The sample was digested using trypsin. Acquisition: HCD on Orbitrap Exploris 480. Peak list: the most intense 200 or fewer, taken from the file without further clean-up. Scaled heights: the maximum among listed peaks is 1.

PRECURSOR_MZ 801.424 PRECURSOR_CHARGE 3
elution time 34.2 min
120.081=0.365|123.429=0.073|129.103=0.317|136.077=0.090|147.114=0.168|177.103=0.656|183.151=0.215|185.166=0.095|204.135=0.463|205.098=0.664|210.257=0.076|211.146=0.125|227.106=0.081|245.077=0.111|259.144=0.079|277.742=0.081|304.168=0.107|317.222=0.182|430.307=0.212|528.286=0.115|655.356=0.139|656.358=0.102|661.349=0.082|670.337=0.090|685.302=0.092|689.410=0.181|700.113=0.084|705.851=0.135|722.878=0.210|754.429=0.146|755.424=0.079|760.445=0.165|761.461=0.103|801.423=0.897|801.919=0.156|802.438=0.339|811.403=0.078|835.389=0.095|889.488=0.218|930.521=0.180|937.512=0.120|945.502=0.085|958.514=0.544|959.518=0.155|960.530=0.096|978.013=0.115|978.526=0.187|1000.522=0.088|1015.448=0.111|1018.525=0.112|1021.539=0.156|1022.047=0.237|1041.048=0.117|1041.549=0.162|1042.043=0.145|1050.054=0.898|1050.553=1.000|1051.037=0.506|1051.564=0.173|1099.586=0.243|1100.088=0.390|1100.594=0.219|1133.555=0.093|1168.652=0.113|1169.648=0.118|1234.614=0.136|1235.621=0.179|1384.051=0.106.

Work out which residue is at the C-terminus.
K = lysine.

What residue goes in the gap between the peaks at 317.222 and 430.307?
gap=113.085; residue=leucine or isoleucine (L/I); residue mass=113.084

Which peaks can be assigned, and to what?
147.114 → y1
204.135 → y2
317.222 → y3
430.307 → y4
689.410 → y6
760.445 → y7
889.488 → y8
1018.525 → y9
1133.555 → y10
1234.614 → y11
722.878 → y13++
978.013 → y18++
1021.539 → y19++
1050.054 → y20++
1099.586 → y21++
205.098 → b2
304.168 → b3
958.514 → b10
528.286 → b11++
1168.652 → b12
1100.088 → b21++
129.103 → y1-H2O
1000.522 → y9-H2O
1041.048 → y20-H2O++
177.103 → a2
930.521 → a10
801.423 → precursor+++
183.151 → internal-PI-CO
211.146 → internal-PI
245.077 → internal-DE
120.081 → imm. F
959.518 → b10 isotope
960.530 → b10 2nd isotope
1022.047 → y19++ isotope
1041.549 → y20-H2O++ isotope
1042.043 → y20-H2O++ 2nd isotope
1050.553 → y20++ isotope
1100.594 → b21++ isotope
1169.648 → b12 isotope
1235.621 → y11 isotope

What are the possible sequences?
1) GFVGSGSRPIPLTDEEAMQIIGK, probability 99%

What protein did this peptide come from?
Transcription termination/antitermination protein NusG (nusG, A0A1M6LZQ8, Desulfofundulus thermosubterraneus), residues 91 to 113.

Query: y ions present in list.
y1, y2, y3, y4, y6, y7, y8, y9, y10, y11, y13, y18, y19, y20 and y21.